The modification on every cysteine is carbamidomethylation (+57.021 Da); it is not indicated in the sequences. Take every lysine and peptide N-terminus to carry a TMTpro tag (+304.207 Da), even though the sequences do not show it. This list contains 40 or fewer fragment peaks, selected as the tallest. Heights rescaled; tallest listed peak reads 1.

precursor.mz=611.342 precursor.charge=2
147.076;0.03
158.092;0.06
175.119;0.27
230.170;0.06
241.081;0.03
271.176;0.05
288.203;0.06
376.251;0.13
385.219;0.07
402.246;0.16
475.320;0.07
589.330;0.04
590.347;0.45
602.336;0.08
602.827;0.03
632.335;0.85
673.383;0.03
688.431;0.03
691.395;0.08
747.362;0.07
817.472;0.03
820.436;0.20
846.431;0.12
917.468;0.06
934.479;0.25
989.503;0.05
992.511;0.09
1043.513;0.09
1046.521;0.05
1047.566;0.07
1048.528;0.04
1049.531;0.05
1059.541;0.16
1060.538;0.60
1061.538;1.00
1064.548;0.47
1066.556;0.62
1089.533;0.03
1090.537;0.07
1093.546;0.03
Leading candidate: AVDTENIR
Probability correct: 0.99
Not ruled out: none
PTMs: only the fixed ones
Elemental formula: C45[13C]7H89N13[15N]2O18
Theoretical neutral mass: 1220.6686 Da
Cleavages seen: 7 of 7
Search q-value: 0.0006
Neutral mass: 1220.669 Da
Peptide ends: one end was not made by the enzyme
Residues the ladder does not order: none
Fragment assignments: y5 at 632.335 | b3 at 590.347 | y1 at 175.119 | b6 at 934.479 | b5 at 820.436 | y3 at 402.246 | b1 at 376.251 | y7 at 846.431 | b4 at 691.395 | precursor-H2O^2+ at 602.336 | b2 at 475.320 | y6 at 747.362 | b7 at 1047.566 | y3-NH3 at 385.219 | y2 at 288.203 | y1-NH3 at 158.092 | y2-NH3 at 271.176 | precursor-NH3^2+ at 602.827 | b4-H2O at 673.383

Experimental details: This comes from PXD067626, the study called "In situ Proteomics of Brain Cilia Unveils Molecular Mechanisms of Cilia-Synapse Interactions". Taxonomy: Mus musculus. The protease here was trypsin. Fragmentation was carried out by HCD.